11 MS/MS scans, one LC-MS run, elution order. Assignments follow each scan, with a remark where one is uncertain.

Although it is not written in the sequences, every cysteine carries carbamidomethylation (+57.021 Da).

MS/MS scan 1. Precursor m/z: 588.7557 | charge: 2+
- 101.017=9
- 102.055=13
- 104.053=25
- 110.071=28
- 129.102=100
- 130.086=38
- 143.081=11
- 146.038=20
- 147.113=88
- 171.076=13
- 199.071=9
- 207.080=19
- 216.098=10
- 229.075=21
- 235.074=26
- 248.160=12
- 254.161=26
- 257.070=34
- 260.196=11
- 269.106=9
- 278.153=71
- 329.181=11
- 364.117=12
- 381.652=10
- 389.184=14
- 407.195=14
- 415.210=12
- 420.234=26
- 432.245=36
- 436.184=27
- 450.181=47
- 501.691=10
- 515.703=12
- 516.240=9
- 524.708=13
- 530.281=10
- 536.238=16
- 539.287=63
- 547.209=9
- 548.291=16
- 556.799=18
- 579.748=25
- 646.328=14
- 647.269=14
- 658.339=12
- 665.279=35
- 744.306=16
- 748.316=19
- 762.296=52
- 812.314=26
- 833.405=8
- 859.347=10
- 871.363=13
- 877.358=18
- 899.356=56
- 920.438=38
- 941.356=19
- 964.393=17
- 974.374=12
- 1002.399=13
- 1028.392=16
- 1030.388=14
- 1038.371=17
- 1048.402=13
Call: no reliable match

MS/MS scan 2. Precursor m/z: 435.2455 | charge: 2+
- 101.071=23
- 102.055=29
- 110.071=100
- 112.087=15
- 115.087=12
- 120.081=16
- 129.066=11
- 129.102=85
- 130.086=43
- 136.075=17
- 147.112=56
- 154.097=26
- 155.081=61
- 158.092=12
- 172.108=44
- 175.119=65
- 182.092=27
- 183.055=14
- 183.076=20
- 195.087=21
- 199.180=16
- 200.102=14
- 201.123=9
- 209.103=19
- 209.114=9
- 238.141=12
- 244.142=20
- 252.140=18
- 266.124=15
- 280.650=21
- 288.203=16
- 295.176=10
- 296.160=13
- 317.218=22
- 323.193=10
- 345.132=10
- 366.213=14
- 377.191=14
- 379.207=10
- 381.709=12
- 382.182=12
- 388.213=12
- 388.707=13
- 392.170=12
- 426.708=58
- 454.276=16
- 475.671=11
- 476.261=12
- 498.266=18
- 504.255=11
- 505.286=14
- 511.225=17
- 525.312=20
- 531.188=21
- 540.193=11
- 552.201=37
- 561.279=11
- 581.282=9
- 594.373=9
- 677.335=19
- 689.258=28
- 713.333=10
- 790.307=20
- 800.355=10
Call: no confident match

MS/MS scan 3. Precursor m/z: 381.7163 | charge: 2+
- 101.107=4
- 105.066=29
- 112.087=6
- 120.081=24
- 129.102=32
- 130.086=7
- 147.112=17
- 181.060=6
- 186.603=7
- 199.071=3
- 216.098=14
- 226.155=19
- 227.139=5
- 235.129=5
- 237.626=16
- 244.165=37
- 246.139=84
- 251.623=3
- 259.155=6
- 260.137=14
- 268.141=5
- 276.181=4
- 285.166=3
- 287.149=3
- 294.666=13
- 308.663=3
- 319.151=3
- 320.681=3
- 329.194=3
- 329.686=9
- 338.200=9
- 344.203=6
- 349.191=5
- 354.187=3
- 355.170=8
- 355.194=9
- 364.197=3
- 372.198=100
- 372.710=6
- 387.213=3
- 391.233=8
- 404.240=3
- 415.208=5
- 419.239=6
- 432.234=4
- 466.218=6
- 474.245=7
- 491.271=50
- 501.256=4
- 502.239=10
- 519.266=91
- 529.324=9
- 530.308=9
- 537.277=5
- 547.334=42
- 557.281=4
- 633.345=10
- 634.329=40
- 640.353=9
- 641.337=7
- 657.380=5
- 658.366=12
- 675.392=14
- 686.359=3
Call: unidentified

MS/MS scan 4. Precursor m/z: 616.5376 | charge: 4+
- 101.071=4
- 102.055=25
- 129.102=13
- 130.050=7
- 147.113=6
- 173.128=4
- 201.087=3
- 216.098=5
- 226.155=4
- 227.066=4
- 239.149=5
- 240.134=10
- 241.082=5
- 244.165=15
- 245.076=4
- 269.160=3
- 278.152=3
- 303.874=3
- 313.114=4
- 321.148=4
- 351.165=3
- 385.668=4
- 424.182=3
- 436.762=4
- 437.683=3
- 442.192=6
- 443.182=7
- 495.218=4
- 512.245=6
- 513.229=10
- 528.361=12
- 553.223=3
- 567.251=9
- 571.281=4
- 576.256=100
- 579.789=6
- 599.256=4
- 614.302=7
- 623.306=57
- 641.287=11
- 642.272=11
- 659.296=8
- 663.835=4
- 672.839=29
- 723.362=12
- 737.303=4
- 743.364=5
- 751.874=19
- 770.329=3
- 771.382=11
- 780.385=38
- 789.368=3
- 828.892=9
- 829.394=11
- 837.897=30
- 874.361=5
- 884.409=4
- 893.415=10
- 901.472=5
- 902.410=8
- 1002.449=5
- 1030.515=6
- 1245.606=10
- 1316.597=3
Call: no reliable match

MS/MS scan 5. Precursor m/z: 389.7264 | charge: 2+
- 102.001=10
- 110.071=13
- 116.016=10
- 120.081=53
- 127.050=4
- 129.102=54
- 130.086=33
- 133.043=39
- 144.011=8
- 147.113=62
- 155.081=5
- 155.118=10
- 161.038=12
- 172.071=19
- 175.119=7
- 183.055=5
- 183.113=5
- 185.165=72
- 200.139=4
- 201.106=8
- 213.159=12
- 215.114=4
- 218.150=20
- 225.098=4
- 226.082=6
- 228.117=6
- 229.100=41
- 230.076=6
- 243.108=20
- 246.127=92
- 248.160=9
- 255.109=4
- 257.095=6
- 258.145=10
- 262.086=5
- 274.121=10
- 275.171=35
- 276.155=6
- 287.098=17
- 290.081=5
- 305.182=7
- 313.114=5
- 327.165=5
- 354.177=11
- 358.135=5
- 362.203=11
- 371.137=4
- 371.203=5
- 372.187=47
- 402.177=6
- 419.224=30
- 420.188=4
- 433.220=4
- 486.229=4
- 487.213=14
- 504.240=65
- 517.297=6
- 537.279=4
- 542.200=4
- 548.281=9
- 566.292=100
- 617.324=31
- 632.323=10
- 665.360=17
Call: unknown

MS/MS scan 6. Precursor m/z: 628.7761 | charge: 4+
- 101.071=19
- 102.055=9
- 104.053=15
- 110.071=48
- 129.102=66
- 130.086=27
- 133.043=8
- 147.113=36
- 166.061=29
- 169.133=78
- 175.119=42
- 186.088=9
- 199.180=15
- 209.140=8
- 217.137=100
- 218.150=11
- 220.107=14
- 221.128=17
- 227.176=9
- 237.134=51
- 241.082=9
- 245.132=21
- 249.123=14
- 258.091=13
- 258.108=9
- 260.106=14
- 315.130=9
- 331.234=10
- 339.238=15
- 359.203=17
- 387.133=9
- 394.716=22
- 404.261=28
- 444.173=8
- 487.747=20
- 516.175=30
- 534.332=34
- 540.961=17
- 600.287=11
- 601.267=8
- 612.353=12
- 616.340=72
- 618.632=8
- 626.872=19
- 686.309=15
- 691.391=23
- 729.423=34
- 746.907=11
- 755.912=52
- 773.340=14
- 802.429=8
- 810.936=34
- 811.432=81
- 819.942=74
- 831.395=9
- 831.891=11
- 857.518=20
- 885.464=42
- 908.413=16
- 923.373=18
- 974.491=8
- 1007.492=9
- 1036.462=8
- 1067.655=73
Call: unidentified

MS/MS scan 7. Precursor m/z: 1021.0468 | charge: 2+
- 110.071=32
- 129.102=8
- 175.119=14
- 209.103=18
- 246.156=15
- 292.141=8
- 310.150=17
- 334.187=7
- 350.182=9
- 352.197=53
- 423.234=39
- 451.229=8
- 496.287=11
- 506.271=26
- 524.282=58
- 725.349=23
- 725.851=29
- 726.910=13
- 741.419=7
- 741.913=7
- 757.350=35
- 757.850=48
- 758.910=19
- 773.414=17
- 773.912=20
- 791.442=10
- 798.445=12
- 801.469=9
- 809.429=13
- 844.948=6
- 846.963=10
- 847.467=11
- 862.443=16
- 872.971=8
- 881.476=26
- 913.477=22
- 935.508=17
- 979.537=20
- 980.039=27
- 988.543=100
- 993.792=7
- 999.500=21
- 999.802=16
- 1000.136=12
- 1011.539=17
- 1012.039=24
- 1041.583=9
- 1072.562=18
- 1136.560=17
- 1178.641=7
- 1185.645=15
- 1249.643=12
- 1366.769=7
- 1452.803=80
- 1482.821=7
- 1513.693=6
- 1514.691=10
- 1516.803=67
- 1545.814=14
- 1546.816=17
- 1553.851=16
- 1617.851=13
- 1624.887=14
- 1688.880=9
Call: unknown

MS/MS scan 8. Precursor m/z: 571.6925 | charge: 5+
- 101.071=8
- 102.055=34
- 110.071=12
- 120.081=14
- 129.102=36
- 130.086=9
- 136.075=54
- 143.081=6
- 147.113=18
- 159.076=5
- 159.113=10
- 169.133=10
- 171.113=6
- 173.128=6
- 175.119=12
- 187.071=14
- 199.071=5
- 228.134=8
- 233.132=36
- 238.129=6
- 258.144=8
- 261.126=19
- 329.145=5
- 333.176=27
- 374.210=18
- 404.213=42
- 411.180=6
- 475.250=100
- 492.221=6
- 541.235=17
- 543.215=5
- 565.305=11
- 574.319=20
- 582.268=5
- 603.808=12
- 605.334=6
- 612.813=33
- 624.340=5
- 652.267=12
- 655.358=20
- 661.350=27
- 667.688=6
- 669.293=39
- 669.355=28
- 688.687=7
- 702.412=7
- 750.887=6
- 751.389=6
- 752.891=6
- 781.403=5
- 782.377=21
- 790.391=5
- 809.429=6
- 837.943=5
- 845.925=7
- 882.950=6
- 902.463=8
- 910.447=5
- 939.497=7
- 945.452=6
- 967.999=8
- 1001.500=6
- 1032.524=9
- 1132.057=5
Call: not identified

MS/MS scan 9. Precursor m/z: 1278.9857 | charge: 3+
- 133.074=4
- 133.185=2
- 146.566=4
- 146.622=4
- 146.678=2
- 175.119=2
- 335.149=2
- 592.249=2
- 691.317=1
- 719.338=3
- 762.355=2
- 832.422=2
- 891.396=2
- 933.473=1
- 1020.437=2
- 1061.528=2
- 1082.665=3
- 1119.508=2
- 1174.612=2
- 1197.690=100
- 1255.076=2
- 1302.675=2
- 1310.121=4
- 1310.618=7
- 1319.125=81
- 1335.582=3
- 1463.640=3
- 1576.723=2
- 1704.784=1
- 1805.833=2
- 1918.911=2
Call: not identified

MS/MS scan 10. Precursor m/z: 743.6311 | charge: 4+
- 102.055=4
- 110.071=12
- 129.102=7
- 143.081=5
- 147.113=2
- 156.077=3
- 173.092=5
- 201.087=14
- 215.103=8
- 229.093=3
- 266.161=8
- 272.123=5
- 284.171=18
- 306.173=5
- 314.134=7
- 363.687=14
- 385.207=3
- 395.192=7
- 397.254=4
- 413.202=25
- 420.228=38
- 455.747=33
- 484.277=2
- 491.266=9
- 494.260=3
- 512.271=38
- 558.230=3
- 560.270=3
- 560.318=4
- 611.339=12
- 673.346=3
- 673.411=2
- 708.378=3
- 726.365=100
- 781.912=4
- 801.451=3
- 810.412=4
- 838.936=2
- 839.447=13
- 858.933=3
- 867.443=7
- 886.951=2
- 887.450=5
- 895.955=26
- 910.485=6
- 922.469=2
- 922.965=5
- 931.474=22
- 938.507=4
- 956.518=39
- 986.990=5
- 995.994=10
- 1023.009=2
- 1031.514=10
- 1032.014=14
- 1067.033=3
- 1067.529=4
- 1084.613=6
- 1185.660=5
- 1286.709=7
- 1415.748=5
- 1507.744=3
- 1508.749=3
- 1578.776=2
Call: no peptide assigned

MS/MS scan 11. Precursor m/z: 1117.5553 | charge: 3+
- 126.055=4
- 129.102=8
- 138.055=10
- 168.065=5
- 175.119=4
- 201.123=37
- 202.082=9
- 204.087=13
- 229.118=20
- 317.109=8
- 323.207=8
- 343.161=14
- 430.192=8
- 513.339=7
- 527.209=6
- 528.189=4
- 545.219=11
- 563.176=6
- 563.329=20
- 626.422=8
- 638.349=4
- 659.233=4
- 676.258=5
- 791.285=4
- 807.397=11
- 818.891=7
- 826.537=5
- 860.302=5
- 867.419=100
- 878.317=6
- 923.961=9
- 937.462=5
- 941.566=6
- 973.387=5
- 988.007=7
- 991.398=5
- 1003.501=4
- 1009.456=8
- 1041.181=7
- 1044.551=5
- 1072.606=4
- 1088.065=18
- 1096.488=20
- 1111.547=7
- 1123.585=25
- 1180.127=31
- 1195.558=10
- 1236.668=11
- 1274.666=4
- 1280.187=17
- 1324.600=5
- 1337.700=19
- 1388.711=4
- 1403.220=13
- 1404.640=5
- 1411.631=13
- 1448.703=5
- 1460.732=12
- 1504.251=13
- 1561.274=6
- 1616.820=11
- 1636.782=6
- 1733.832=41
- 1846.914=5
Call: unassigned

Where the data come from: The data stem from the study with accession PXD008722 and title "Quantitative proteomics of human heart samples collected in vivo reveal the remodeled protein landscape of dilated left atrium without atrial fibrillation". This one is from Homo sapiens. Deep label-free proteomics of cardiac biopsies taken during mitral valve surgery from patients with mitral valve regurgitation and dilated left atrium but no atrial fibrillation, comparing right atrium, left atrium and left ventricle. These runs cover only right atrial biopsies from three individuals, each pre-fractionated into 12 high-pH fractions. Proteins were digested with trypsin. The spectra come from Q Exactive, and fragmentation was by HCD.